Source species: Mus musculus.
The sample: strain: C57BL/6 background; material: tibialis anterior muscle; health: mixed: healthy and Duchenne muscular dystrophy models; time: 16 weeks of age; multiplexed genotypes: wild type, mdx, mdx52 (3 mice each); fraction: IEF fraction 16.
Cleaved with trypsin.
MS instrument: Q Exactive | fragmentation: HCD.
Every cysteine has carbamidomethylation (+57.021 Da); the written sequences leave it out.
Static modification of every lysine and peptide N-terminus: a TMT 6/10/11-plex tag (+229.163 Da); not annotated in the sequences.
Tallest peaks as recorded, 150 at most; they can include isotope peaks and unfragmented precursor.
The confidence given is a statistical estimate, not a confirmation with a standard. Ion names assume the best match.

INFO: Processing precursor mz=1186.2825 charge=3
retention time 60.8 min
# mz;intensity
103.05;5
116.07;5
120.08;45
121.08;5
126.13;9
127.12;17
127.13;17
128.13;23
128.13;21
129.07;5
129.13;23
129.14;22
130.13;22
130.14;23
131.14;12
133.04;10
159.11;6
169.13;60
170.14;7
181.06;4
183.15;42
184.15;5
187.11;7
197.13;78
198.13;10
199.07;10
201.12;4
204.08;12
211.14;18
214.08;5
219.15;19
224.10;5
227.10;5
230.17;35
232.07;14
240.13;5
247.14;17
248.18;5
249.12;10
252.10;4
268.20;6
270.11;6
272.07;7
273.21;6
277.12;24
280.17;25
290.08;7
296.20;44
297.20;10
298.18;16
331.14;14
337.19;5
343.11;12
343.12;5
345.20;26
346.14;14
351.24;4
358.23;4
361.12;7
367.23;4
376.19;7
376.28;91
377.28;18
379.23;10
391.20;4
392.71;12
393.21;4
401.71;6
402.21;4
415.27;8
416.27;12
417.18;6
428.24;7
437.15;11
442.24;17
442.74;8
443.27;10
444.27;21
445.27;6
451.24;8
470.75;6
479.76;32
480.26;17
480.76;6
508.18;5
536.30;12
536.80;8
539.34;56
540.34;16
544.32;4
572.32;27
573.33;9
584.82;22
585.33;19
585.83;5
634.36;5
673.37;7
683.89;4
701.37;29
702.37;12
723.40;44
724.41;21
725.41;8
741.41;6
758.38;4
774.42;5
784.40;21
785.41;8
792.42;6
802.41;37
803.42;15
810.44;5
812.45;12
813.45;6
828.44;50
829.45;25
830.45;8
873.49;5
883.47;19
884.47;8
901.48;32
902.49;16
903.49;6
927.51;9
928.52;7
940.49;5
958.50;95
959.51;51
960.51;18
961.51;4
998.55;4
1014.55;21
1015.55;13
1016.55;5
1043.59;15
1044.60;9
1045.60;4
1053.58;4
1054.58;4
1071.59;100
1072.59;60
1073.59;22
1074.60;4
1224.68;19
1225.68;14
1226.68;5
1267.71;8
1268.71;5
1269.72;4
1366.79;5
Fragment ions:
y1: 376.28
y2: 539.34
y3: 741.41
y4: 828.44
y5: 927.51
y6: 1014.55
y8: 1224.68
b1: 345.20
b2: 444.27
b3: 572.32
b4: 701.37
b5: 802.41
b6: 901.48
b7: 958.50
b8: 1071.59
b10: 1267.71
b11: 1366.79
y3-H2O: 723.40
y4-H2O: 810.44
b5-H2O: 784.40
b6-H2O: 883.47
b7-H2O: 940.49
b8-H2O: 1053.58
a2: 416.27
a4: 673.37
a5: 774.42
a6: 873.49
a8: 1043.59
internal VS-CO: 159.11
internal PV-CO: 169.13
internal LP-CO: 183.15
internal VS: 187.11
internal PV: 197.13
internal TV: 201.12
internal CA-CO: 204.08
internal LP: 211.14
internal VF-CO: 219.15
internal EP: 227.10
internal CA: 232.07
internal VF: 247.14
internal FE-CO: 249.12
internal EC-H2O: 272.07
internal FE: 277.12
internal PIS-H2O: 280.17
internal EC: 290.08
internal PVV: 296.20
internal PIS: 298.18
internal CAV: 331.14
internal ECA-H2O: 343.11
internal ECA: 361.12
internal VGLP: 367.23
internal VFE: 376.19
internal FEC: 437.15
internal PVVF: 443.27
internal FECA: 508.18
immonium F: 120.08
immonium C(cam): 133.04
intact tag: 230.17
reporter: 126.13
reporter: 127.12
reporter: 127.13
reporter: 128.13
reporter: 128.13
reporter: 129.13
reporter: 129.14
reporter: 130.13
reporter: 130.14
reporter: 131.14
immonium F iso1: 121.08
internal PV-CO iso1: 170.14
internal LP-CO iso1: 184.15
internal PV iso1: 198.13
internal PVV iso1: 297.20
y1 iso1: 377.28
b2 iso1: 445.27
y2 iso1: 540.34
b3 iso1: 573.33
b4 iso1: 702.37
y3-H2O iso1: 724.41
y3-H2O iso2: 725.41
b5-H2O iso1: 785.41
b5 iso1: 803.42
y4 iso1: 829.45
y4 iso2: 830.45
b6-H2O iso1: 884.47
b6 iso1: 902.49
b6 iso2: 903.49
y5 iso1: 928.52
b7 iso1: 959.51
b7 iso2: 960.51
b7 iso3: 961.51
y6 iso1: 1015.55
y6 iso2: 1016.55
a8 iso1: 1044.60
a8 iso2: 1045.60
b8-H2O iso1: 1054.58
b8 iso1: 1072.59
b8 iso2: 1073.59
b8 iso3: 1074.60
y8 iso1: 1225.68
y8 iso2: 1226.68
b10 iso1: 1268.71
b10 iso2: 1269.72
Top candidate: DVQETVGLPVVFECAVSGSEPISVSW[Oxidation]YK - very likely, 90%
Modifications: oxidation on W26
Elemental formula: C155[13C]8H252N34[15N]2O50S
Theoretical neutral mass: 3555.8213 Da
Precursor error: +1.2 ppm
Protein: Titin (Ttn, A2ASS6)
Position in protein: 8953-8980
Order not fixed by the main ion series: P9-V10, F12-E20, P21-I22